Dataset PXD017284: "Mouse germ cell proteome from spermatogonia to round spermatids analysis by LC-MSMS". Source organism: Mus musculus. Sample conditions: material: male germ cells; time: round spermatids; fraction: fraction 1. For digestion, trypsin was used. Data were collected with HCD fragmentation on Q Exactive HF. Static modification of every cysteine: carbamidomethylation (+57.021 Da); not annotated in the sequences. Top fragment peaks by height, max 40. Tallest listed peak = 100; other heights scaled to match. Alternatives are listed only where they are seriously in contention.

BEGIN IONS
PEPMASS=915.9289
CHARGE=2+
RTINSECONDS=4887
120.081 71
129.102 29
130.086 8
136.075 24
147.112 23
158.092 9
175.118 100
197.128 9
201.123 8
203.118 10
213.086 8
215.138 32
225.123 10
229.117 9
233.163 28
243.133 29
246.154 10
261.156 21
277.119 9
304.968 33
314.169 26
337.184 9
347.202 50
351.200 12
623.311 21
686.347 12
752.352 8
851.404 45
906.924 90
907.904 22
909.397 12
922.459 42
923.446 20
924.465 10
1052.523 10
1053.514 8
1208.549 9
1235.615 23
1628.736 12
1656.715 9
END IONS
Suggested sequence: ELAMEALEGLEFETAR, carrying a sodium ion in place of a proton (+21.982 Da) at an undetermined site 90%
Species: Mus musculus
Measured neutral mass: 1829.843 Da
Assignments:
* 120.081 = immonium F
* 158.092 = y1-NH3
* 175.118 = y1
* 215.138 = a2
* 225.123 = b2-H2O
* 243.133 = b2
* 246.154 = y2
* 314.169 = b3
* 347.202 = y3
* 623.311 = y5
* 752.352 = y6
* 851.404 = y15^2+
* 906.924 = prec-H2O^2+
* 909.397 = b8
* 922.459 = y8
* 1208.549 = b11
* 1235.615 = y11
* 1628.736 = a15
* 1656.715 = b15